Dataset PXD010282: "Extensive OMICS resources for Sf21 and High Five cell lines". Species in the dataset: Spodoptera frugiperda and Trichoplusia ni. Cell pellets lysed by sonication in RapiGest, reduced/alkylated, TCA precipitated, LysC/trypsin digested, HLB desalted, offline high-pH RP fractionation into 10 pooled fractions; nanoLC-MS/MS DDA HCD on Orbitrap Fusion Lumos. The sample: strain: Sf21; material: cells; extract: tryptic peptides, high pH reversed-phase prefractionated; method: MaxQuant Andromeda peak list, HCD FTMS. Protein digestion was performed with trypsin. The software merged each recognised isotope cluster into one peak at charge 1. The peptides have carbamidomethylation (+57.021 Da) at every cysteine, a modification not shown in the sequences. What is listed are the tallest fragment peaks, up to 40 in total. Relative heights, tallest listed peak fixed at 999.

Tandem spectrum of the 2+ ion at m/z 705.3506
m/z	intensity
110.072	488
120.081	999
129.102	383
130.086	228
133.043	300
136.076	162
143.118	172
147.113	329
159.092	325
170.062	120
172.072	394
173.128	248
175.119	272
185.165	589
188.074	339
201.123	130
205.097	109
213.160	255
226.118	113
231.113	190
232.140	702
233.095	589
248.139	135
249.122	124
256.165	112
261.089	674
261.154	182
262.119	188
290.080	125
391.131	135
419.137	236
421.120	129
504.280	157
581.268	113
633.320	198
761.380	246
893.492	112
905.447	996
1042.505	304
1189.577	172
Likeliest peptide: QFCMELNGLAVK
Probability: 0.60
Precursor neutral mass: 1408.687 Da
Peak assignments:
110.072	488	unassigned
120.081	999	Imm-F
129.102	383	y(1)-H2O
130.086	228	y(1)-NH3
133.043	300	Imm-C(cam)
136.076	162	unassigned
143.118	172	unassigned
147.113	329	y(1)
159.092	325	unassigned
170.062	120	unassigned
172.072	394	unassigned
173.128	248	unassigned
175.119	272	unassigned
185.165	589	unassigned
188.074	339	unassigned
201.123	130	unassigned
205.097	109	unassigned
213.160	255	unassigned
226.118	113	unassigned
231.113	190	unassigned
232.140	702	unassigned
233.095	589	unassigned
248.139	135	a(2)
249.122	124	unassigned
256.165	112	unassigned
261.089	674	unassigned
261.154	182	unassigned
262.119	188	unassigned
290.080	125	unassigned
391.131	135	unassigned
419.137	236	b(3)-NH3
421.120	129	unassigned
504.280	157	unassigned
581.268	113	unassigned
633.320	198	unassigned
761.380	246	unassigned
893.492	112	unassigned
905.447	996	unassigned
1042.505	304	unassigned
1189.577	172	unassigned